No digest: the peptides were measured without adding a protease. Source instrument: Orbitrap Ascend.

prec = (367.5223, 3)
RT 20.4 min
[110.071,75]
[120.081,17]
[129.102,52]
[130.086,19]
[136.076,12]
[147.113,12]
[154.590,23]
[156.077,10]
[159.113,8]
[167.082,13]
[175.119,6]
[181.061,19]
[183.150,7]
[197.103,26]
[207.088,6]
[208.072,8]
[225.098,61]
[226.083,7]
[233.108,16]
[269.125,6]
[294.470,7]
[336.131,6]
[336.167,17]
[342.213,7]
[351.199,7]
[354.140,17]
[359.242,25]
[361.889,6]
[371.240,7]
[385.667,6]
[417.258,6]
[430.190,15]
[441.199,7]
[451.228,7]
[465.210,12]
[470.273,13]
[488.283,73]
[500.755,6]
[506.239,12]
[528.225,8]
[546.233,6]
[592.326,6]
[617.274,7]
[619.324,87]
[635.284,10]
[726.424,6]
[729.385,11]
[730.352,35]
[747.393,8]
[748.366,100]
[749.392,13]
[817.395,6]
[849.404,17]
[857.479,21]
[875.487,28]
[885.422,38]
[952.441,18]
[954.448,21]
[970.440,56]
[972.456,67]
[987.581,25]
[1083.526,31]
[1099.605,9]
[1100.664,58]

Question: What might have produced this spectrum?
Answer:
1. KSHEMERAL	99%

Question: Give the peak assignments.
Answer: 110.07 -> imm. H | 197.10 -> internal SH-CO | 207.09 -> internal SH-H2O | 225.10 -> internal SH | 233.11 -> b4-NH3++ | 336.13 -> internal SHE-H2O | 336.17 -> b3-NH3+ | 342.21 -> y3-NH3+ | 354.14 -> internal SHE | 359.24 -> y3+ | 441.20 -> b7-NH3++ | 465.21 -> b4-NH3+ | 470.27 -> y4-H2O+ | 488.28 -> y4+ | 546.23 -> internal EMER | 619.32 -> y5+ | 730.35 -> y6-H2O+ | 748.37 -> y6+ | 885.42 -> y7+ | 954.45 -> y8-H2O+ | 972.46 -> y8+